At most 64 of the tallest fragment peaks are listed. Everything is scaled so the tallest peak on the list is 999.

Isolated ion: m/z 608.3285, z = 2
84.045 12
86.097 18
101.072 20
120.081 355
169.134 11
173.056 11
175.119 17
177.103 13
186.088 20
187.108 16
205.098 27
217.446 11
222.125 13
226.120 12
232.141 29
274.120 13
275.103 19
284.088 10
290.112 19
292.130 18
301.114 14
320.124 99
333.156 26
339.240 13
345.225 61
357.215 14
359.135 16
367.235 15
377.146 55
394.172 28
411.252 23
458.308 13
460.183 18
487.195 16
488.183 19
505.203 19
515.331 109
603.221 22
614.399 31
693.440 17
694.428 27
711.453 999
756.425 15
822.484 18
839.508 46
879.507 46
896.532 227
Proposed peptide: DGFGQPVGILGR [99%]
Modified residues: none
Formula: C54H86N16O16
Precursor mass error: +1.4 ppm
Matched intensity: 90%
Cleavages seen: 10 of 11
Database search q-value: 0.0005
Protein: Kinesin-associated protein 3 (KIFAP3, Q92845)
Protein's organism: Homo sapiens
Measured neutral mass: 1214.642 Da
Residues the ladder does not order: D1-G2
Peaks accounted for:
* 84.045 = Imm-Q-NH3
* 86.097 = Imm-L/I
* 101.072 = Imm-Q
* 120.081 = Imm-F
* 173.056 = b2
* 175.119 = y1
* 177.103 = internal GF-CO
* 186.088 = internal GQ
* 205.098 = internal GF
* 226.120 = internal QP
* 232.141 = y2
* 292.130 = a3
* 320.124 = b3
* 333.156 = internal FGQ
* 345.225 = y3
* 359.135 = b4-H2O
* 367.235 = internal PVGI
* 377.146 = b4
* 458.308 = y4
* 487.195 = b5-H2O
* 488.183 = b5-NH3
* 505.203 = b5
* 515.331 = y5
* 614.399 = y6
* 694.428 = y7-NH3
* 711.453 = y7
* 822.484 = y8-NH3
* 839.508 = y8
* 879.507 = y9-NH3
* 896.532 = y9

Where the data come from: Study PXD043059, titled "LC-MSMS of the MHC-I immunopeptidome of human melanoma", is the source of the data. The sample was sourced from Homo sapiens. Recorded for this sample: extract: MHC class I immunoprecipitated peptides. Which protease was used? None; the peptides were measured undigested. Source instrument: orbitrap.